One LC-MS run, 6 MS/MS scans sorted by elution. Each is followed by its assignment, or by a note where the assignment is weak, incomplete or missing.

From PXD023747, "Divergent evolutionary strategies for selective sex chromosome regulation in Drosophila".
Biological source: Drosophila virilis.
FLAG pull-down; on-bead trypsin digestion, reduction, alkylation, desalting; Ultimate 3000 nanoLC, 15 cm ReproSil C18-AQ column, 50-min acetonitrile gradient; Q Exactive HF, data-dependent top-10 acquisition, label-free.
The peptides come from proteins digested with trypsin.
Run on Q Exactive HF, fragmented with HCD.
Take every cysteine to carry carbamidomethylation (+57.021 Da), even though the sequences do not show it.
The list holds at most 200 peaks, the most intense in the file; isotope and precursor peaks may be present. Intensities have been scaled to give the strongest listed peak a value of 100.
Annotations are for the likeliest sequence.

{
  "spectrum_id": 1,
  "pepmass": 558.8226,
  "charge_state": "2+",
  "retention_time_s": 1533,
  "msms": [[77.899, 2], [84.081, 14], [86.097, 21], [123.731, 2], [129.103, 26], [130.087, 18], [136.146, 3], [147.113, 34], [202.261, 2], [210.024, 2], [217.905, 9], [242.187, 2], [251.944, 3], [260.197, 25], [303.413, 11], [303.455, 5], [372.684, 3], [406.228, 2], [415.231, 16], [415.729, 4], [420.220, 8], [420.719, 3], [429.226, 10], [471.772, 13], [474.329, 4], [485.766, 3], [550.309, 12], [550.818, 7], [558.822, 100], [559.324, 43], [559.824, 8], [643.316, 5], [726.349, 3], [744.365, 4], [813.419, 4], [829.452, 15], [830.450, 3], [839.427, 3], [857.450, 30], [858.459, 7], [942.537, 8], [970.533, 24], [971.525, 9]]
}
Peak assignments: {"84.081": "imm. K-NH3", "86.097": "imm. L/I", "129.103": "y1-H2O+", "130.087": "y1-NH3+", "147.113": "y1+", "242.187": "y2-H2O+", "260.197": "y2+", "372.684": "b6++", "420.220": "b7-H2O++", "420.719": "b7-H2O++ M+1", "429.226": "b7++", "474.329": "y4+", "485.766": "b8++", "550.309": "precursor-NH3++", "558.822": "precursor++", "559.324": "precursor++ M+1", "559.824": "precursor++ M+2", "643.316": "b5+", "726.349": "b6-H2O+", "744.365": "b6+", "829.452": "a7+", "830.450": "a7+ M+1", "857.450": "b7+", "858.459": "b7+ M+1", "942.537": "a8+", "970.533": "b8+"}
Plausible peptides:
- NKRDETILK (prob. 65%)
- something unlisted (prob. 35%)

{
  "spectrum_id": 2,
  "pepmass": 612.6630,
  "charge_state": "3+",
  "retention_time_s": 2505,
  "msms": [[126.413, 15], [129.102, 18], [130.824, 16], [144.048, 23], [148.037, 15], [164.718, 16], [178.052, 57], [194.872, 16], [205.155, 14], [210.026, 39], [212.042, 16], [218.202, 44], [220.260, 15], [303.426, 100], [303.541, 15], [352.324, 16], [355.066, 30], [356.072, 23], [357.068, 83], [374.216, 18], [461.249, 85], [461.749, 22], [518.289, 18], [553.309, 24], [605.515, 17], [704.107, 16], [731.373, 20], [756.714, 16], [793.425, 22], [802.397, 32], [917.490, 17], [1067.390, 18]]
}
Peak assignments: {"129.102": "y1-H2O+", "461.249": "b8++", "461.749": "b8++ M+1", "553.309": "b10++", "731.373": "y6+", "793.425": "b7+", "802.397": "y7+"}
Plausible peptides:
- VAVRETHQIAEAQQQK (prob. 90%)
Formula: C77H130N26O26; Precursor mass error: +1.2 ppm; Source protein: Uncharacterized protein, isoform C (Dvir\GJ12538, A0A0Q9WHR6)

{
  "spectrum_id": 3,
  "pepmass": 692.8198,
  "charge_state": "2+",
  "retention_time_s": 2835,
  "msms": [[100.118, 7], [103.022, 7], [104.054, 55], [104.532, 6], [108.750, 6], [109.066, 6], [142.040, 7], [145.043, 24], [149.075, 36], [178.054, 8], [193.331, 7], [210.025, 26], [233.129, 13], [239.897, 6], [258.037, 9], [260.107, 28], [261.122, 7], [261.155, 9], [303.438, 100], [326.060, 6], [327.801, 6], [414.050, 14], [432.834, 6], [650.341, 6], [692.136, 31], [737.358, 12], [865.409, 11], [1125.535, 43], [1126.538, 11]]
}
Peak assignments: {"104.054": "imm. M", "260.107": "b2+", "261.155": "y2+", "737.358": "y7+", "865.409": "y8+", "1125.535": "y10+", "1126.538": "y10+ M+1"}
Plausible peptides:
- MQPYQSGNFANK (prob. 90%)
Formula: C60H89N17O19S; Precursor mass error: +0.7 ppm; Source protein: Uncharacterized protein, isoform C (Dvir\GJ22934, A0A0Q9WG05)

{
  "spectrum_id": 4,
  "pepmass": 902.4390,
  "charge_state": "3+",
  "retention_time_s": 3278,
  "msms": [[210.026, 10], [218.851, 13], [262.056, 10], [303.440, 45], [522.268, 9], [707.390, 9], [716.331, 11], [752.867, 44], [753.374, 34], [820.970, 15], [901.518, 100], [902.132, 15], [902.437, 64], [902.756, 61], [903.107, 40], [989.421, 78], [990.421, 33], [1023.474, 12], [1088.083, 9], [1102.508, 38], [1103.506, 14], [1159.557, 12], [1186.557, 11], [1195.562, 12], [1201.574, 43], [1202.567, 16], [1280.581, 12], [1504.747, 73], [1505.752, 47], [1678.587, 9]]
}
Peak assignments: {"716.331": "b6+", "902.437": "precursor+++", "989.421": "b9+", "990.421": "b9+ M+1", "1102.508": "b10+", "1103.506": "b10+ M+1", "1201.574": "b11+", "1202.567": "b11+ M+1", "1504.747": "y15+", "1505.752": "y15+ M+1"}
Plausible peptides:
- RVESEDTGDIVPAGGTGFDRGLEAEK (prob. 60%)
- something unlisted (prob. 40%)

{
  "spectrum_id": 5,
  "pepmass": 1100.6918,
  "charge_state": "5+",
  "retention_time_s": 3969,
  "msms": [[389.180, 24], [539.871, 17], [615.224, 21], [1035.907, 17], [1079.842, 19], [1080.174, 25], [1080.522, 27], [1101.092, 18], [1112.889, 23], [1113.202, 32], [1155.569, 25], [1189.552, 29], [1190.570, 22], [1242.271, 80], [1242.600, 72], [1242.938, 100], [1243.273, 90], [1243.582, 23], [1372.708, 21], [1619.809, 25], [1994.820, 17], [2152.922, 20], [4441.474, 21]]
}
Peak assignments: -
Plausible peptides: none found

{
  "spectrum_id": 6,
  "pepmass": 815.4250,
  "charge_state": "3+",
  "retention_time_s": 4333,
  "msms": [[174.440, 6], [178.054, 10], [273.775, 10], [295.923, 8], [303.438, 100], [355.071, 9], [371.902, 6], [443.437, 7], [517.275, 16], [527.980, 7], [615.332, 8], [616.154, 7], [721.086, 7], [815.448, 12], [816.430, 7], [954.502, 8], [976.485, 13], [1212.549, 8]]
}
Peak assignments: {"517.275": "y5+", "615.332": "b5+", "954.502": "b8+", "976.485": "y9+"}
Plausible peptides:
- RIDMVPELLSSNLCSLVGGVER (prob. 60%)
- something unlisted (prob. 40%)